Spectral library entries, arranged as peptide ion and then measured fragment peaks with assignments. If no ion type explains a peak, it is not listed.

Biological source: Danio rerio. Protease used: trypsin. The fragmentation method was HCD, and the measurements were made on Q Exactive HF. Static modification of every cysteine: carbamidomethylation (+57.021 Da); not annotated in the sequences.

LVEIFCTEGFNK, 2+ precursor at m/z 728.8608
1) 1244.560 72 y10
2) 1115.516 32 y9
3) 1002.437 68 y8
4) 855.365 51 y7
5) 695.344 25 y6
6) 465.247 26 y4
7) 342.203 57 b3
8) 261.158 28 y2
9) 213.160 92 b2
10) 185.165 98 a2
11) 147.113 45 y1
12) 133.043 31 immonium C(cam)
13) 130.087 45 y1-NH3
14) 129.102 97 y1-H2O
15) 120.081 100 immonium F
ID confidence: 99%